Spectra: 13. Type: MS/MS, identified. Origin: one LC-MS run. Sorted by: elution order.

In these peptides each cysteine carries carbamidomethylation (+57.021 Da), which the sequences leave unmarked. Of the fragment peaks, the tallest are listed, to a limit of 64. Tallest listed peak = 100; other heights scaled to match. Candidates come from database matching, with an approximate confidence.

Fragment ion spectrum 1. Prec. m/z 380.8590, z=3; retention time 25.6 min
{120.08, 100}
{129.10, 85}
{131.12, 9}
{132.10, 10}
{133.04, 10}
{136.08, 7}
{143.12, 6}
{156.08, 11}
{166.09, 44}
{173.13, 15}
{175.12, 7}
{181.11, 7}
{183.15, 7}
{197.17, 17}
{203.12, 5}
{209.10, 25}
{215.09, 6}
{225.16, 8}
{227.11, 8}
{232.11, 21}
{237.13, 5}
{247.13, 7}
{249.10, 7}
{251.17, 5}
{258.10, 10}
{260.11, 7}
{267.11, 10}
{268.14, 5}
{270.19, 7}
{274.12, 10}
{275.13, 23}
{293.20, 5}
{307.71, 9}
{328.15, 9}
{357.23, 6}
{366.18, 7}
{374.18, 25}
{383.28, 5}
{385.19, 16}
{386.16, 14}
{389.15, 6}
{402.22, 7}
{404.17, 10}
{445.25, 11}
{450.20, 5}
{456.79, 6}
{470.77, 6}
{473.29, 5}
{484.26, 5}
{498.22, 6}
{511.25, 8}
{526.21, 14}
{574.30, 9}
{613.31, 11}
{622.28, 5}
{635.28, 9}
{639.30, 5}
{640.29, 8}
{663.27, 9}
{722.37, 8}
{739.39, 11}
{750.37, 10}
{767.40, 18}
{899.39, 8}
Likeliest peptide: KICVEHHAF (0.99)
Ions assigned:
120.08  immonium F
133.04  immonium C(cam)
166.09  y1
225.16  b2-NH3
237.13  y2
366.18  internal-VEH
374.18  y3
385.19  b3-NH3
386.16  internal-EHH-H2O
389.15  internal-CVE
402.22  b3
404.17  internal-EHH
450.20  y7²⁺
484.26  b4-NH3
511.25  y4
526.21  internal-CVEH
613.31  b5-NH3
622.28  y5-H2O
640.29  y5
750.37  b6-NH3
767.40  b6
899.39  y7

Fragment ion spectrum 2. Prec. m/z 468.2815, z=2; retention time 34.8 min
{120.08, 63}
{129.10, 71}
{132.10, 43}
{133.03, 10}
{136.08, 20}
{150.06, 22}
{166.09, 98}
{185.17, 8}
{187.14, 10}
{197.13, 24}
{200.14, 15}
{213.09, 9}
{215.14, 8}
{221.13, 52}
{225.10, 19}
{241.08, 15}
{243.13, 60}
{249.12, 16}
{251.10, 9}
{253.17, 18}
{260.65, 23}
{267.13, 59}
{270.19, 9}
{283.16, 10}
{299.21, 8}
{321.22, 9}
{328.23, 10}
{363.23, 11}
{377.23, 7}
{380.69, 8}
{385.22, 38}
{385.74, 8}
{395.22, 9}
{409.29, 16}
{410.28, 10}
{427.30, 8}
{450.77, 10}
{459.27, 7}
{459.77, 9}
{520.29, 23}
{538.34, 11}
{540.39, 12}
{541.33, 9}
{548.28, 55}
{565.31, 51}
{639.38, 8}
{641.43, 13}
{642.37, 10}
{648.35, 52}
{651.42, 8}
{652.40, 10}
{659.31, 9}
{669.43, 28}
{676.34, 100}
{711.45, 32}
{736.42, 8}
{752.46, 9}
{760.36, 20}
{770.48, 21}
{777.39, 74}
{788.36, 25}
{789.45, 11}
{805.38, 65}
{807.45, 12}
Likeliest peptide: KAKVLETF (0.99)
Ions assigned:
120.08  immonium F
166.09  y1
200.14  b2
249.12  y2-H2O
267.13  y2
299.21  internal-AKV
328.23  b3
377.23  b7-NH3²⁺
385.74  b7²⁺
409.29  b4-H2O
410.28  b4-NH3
427.30  b4
459.27  precursor-H2O²⁺
459.77  precursor-NH3²⁺
540.39  b5
641.43  a6
651.42  b6-H2O
652.40  b6-NH3
669.43  b6
736.42  y6
752.46  b7-H2O
770.48  b7
789.45  y7-H2O
807.45  y7

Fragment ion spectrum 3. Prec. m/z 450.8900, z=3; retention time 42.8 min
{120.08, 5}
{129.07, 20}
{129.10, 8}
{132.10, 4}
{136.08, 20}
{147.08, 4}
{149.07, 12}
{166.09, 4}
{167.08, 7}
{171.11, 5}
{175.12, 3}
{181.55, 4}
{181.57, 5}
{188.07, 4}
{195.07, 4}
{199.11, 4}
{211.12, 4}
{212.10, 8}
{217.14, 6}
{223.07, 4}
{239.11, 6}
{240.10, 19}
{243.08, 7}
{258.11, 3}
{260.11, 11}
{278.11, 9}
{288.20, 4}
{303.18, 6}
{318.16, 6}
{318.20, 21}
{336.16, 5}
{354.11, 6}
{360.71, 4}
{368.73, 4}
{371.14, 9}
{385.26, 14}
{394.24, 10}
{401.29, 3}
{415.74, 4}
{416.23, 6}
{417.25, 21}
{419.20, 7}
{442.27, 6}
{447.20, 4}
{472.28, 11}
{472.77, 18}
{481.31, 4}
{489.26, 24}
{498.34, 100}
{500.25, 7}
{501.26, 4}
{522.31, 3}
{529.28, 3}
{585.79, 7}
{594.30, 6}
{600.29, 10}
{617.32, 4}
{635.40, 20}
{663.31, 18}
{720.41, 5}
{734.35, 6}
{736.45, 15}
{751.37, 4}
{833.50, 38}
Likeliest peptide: YDRLDAQGARW (0.90)
Ions assigned:
136.08  immonium Y
336.16  y6-NH3²⁺
489.26  y4
585.79  y10-NH3²⁺
594.30  y10²⁺
600.29  y5-NH3
617.32  y5
663.31  b5
734.35  b6

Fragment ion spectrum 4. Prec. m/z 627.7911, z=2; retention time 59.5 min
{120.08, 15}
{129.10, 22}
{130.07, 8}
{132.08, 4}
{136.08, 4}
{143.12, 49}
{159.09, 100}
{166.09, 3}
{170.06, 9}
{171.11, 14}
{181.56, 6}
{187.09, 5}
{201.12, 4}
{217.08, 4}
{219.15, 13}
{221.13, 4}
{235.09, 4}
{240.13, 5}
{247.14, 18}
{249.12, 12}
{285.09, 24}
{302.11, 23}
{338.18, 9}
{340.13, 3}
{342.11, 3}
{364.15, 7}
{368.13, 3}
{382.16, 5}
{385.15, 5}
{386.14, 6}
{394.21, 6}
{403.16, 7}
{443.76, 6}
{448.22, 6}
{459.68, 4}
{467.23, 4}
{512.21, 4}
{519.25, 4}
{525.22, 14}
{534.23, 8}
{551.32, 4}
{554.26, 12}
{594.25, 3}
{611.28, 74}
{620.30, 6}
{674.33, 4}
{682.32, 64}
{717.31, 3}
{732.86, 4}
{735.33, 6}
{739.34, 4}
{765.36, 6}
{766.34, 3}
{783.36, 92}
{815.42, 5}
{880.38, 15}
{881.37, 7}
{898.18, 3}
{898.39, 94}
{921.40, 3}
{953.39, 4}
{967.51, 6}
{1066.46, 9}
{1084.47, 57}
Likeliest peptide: GIWDTAGSERY (0.99)
Ions assigned:
136.08  immonium Y
143.12  a2
159.09  immonium W
171.11  b2
217.08  internal-DT
302.11  internal-WD
338.18  y2
385.15  internal-WDT-H2O
403.16  internal-WDT
467.23  y3
534.23  y9-NH3²⁺
554.26  y4
594.25  y5-NH3
611.28  y5
682.32  y6
765.36  y7-H2O
766.34  y7-NH3
783.36  y7
880.38  y8-H2O
898.39  y8
1066.46  y9-H2O
1084.47  y9

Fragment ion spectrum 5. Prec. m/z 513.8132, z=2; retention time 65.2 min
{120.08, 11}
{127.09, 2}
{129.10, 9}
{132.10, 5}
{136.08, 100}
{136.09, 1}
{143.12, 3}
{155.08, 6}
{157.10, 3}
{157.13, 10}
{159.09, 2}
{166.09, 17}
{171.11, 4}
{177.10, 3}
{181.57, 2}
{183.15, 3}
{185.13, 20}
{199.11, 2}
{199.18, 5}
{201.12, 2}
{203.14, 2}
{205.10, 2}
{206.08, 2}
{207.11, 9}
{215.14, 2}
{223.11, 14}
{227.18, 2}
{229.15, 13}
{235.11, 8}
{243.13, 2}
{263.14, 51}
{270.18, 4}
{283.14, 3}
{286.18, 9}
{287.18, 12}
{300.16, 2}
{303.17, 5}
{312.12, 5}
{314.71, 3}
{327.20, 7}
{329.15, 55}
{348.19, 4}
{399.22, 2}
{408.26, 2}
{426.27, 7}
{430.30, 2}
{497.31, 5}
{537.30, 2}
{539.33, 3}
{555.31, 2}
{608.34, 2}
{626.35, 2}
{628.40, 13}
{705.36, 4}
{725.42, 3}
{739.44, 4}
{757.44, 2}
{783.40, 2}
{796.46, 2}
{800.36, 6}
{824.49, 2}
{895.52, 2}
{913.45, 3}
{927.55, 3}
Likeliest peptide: VGLEPTKVAL (0.90)
Ions assigned:
129.10  a2
132.10  y1
157.10  b2
185.13  y2-H2O
203.14  y2
270.18  b3
314.71  y6²⁺
399.22  b4
430.30  y4
628.40  y6
725.42  b7
739.44  y7-H2O
757.44  y7
824.49  b8
895.52  b9
927.55  y9

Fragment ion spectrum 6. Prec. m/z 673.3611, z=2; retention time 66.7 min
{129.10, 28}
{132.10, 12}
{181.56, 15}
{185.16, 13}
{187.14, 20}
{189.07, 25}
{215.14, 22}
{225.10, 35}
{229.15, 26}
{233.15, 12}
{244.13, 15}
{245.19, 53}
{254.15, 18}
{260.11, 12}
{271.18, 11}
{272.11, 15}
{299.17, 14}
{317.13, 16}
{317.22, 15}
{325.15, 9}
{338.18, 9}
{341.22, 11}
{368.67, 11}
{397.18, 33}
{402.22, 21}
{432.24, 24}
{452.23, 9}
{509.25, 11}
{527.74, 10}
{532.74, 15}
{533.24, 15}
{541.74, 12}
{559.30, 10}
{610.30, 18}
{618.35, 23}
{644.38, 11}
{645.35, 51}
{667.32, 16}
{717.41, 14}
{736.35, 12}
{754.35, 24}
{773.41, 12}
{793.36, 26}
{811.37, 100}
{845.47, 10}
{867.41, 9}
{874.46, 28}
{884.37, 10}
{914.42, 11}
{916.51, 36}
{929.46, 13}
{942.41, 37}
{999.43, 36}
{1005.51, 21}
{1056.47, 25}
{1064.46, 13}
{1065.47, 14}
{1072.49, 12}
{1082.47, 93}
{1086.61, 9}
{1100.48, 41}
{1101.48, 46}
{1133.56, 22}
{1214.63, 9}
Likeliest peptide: MGAGIAQVSVDKGL (0.90)
Ions assigned:
132.10  y1
189.07  b2
260.11  b3
317.13  b4
317.22  y3
432.24  y4
618.35  y6
717.41  y7
845.47  y8
916.51  y9
1086.61  y11

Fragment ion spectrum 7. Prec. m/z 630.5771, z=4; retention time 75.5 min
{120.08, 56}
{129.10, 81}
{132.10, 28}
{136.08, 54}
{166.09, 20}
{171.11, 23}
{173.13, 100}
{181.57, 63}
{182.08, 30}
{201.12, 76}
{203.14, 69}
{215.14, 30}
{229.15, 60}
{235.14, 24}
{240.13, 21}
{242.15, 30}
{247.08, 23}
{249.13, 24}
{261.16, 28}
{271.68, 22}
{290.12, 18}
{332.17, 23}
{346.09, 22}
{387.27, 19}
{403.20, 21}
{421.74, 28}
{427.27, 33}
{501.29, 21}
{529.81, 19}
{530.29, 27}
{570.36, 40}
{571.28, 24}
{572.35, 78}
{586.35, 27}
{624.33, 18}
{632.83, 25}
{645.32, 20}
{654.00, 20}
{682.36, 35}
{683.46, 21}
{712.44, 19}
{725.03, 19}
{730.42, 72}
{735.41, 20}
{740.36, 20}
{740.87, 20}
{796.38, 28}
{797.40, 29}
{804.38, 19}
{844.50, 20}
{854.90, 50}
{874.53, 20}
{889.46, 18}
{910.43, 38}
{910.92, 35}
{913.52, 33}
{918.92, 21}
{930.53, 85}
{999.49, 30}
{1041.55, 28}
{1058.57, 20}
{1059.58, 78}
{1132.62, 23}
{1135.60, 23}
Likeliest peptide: KKDVVIQDDDVECTMVEKRVL (0.99)
Ions assigned:
129.10  b2²⁺
132.10  y1
387.27  y3
570.36  b5
632.83  y10²⁺
682.36  y11²⁺
683.46  b6
854.90  y14²⁺
874.53  y7
910.43  y15-NH3²⁺
918.92  y15²⁺
1041.55  b9
1135.60  y9

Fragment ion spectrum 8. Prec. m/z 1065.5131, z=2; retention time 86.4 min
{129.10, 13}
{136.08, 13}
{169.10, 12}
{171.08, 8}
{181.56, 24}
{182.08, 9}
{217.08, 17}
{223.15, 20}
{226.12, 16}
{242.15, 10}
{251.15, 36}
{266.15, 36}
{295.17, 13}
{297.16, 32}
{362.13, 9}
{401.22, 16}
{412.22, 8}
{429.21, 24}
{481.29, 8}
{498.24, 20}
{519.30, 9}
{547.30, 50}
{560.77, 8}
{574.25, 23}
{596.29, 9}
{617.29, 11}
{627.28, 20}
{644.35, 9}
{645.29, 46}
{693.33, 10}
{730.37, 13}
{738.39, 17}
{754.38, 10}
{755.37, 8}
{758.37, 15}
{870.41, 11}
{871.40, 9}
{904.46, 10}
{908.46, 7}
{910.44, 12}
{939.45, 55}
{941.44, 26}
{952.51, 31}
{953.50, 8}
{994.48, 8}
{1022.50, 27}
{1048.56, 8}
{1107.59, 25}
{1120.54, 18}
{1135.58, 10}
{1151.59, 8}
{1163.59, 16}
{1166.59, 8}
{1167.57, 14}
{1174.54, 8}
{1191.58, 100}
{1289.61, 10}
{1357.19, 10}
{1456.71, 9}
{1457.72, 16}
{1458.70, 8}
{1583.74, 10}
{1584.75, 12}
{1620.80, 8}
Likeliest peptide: HLPQAPPYTDAPPAYSELY (0.99)
Ions assigned:
136.08  immonium Y
182.08  y1
223.15  a2
251.15  b2
266.15  internal-APP
295.17  y2
297.16  internal-PQA
429.21  internal-APPY
519.30  a5
547.30  b5
560.77  b10²⁺
574.25  internal-PPYTD
596.29  b11²⁺
644.35  b6
645.29  internal-PPYTDA
693.33  b13²⁺
904.46  b8
939.45  y8
1120.54  b10
1163.59  a11
1174.54  b11-NH3
1191.58  b11
1456.71  b14
1583.74  y14
1584.75  y14 iso1

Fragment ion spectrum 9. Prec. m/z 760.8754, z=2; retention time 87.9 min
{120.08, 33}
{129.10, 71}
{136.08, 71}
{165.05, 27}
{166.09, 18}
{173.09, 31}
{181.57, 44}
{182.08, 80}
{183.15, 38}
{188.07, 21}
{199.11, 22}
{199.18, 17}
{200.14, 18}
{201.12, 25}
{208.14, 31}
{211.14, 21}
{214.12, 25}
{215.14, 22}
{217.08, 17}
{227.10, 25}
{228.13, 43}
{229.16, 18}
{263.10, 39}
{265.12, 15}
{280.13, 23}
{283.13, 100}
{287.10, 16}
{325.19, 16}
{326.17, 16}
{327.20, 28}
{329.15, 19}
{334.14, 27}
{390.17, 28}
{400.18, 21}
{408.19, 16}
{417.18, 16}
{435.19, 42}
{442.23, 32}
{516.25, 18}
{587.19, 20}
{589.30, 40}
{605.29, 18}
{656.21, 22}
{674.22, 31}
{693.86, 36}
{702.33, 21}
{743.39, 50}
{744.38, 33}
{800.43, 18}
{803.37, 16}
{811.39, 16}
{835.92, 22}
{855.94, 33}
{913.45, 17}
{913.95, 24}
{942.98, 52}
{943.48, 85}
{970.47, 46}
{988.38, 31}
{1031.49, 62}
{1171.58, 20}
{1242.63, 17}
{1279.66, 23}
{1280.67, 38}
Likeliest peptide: KCENVATLDPINF (0.90)
Ions assigned:
120.08  immonium F
166.09  y1
263.10  y2-NH3
280.13  y2
516.25  b9²⁺
605.29  y5
702.33  b6
803.37  b7
1031.49  b9

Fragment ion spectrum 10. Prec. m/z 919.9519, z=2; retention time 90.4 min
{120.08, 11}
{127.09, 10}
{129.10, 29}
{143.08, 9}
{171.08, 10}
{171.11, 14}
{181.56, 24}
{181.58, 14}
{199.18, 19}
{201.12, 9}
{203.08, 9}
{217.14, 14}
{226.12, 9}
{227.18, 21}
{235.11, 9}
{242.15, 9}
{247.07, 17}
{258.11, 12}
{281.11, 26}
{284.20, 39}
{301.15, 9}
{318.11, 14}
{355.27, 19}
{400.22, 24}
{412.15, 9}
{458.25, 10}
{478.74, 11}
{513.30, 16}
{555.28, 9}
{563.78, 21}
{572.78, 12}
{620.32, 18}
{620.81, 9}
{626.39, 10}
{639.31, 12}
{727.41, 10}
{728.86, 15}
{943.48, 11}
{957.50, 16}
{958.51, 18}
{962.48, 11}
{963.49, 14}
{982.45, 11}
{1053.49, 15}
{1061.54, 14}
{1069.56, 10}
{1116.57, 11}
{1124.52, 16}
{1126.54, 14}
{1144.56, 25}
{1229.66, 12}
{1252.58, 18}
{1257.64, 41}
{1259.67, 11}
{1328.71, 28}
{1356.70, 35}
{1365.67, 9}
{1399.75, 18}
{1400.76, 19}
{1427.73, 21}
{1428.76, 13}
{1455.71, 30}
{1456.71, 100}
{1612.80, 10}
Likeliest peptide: STPVRSVSENSLVAMDF (0.90)
Ions assigned:
120.08  immonium F
171.08  b2-H2O
281.11  y2
284.20  internal-LVA
318.11  internal-AMD
412.15  y3
563.78  b11-H2O²⁺
572.78  b11²⁺
620.32  b12-H2O²⁺
620.81  b12-NH3²⁺
727.41  b7
943.48  b9
1126.54  b11-H2O
1144.56  b11
1257.64  b12
1328.71  a13
1356.70  b13
1399.75  a14
1400.76  a14 iso1
1427.73  b14

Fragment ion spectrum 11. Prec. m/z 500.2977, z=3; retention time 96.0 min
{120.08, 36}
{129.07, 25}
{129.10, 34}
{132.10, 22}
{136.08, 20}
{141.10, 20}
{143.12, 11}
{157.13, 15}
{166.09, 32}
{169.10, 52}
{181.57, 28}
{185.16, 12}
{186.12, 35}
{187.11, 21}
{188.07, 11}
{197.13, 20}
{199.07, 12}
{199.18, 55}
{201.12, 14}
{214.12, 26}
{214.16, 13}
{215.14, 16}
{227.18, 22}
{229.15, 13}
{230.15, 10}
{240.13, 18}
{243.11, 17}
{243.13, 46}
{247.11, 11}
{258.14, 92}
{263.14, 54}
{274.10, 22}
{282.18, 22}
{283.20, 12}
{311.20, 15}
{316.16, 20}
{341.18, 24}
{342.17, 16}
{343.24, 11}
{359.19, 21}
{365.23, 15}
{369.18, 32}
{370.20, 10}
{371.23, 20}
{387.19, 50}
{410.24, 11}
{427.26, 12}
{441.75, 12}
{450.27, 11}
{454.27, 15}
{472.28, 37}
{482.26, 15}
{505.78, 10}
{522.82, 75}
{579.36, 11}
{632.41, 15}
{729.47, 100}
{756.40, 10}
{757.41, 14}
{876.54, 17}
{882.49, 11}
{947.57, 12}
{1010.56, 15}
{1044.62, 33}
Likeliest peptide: GANVLPAFPPKKLF (0.99)
Ions assigned:
120.08  immonium F
129.07  b2
166.09  y1
243.11  b3
282.18  internal-LPA
316.16  internal-PAF
365.23  y6²⁺
522.82  y9²⁺
579.36  y10²⁺
632.41  y5
729.47  y6
876.54  y7
947.57  y8
1044.62  y9

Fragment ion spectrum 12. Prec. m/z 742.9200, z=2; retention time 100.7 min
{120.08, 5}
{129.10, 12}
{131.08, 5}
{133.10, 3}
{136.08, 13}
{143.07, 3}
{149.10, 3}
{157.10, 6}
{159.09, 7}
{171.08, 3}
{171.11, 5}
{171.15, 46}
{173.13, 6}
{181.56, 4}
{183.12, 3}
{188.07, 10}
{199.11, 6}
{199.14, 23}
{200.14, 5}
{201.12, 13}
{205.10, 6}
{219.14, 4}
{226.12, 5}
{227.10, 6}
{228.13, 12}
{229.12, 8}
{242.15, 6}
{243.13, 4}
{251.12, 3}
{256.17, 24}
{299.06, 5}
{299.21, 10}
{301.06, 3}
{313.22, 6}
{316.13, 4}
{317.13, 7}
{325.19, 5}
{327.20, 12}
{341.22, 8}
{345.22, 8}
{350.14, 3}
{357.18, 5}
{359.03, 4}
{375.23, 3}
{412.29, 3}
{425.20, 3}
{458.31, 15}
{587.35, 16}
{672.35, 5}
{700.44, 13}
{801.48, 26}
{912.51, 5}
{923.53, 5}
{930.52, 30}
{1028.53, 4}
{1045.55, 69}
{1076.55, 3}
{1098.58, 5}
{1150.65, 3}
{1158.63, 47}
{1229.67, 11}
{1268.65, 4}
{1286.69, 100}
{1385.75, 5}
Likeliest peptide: VVGALDETLELRGL (0.99)
Ions assigned:
129.10  internal-VG-CO
157.10  internal-VG
171.11  y2-H2O
171.15  a2
199.14  b2
201.12  internal-LD-CO
228.13  internal-VGA
229.12  internal-LD
242.15  internal-GAL
243.13  internal-LE
256.17  b3
299.21  a4
327.20  b4
341.22  internal-VGAL
345.22  y3
357.18  internal-GALD
458.31  y4
587.35  y5
700.44  y6
801.48  y7
912.51  y8-H2O
930.52  y8
1028.53  y9-NH3
1045.55  y9
1158.63  y10
1229.67  y11
1286.69  y12
1385.75  y13

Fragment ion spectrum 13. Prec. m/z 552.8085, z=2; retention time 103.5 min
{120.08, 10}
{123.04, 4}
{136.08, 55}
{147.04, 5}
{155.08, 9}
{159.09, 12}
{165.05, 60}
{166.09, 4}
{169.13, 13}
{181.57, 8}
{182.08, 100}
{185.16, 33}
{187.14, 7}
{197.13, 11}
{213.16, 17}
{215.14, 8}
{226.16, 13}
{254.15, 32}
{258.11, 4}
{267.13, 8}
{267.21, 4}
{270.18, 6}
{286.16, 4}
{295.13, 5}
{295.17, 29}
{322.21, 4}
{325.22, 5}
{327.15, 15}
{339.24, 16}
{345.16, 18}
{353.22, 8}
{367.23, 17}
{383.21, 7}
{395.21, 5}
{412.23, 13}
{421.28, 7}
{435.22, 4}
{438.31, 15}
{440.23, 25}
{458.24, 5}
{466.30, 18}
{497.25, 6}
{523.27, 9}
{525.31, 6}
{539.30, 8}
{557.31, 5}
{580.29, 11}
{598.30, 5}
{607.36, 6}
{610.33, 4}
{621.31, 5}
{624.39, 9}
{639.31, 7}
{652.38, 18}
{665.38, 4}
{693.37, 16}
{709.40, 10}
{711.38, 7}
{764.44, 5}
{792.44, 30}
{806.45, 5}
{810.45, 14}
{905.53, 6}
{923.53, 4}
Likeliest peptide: VLGPVWGTLY (0.99)
Ions assigned:
136.08  immonium Y
155.08  internal-GP
159.09  immonium W
169.13  internal-PV-CO
182.08  y1
185.16  a2
187.14  internal-TL-CO
197.13  internal-PV
213.16  b2
215.14  internal-TL
254.15  internal-GPV
270.18  b3
286.16  internal-VW
295.17  y2
327.15  internal-WGT-H2O
339.24  a4
345.16  internal-WGT
367.23  b4
383.21  internal-PVW
435.22  y4-H2O
438.31  a5
440.23  internal-GPVW
458.24  internal-WGTL
466.30  b5
621.31  y5-H2O
624.39  a6
639.31  y5
652.38  b6
709.40  b7
792.44  b8-H2O
810.45  b8
905.53  b9-H2O
923.53  b9

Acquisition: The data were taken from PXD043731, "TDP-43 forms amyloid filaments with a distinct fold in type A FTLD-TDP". Derived from Homo sapiens. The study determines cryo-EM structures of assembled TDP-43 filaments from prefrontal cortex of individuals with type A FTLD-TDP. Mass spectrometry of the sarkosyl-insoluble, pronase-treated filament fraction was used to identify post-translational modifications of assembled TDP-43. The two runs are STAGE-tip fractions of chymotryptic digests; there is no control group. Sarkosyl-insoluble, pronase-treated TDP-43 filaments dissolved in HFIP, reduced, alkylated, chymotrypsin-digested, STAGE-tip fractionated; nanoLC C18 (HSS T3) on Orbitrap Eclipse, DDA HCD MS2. Enzyme: chymotrypsin. Mass spectrometer Orbitrap Eclipse, fragmentation HCD.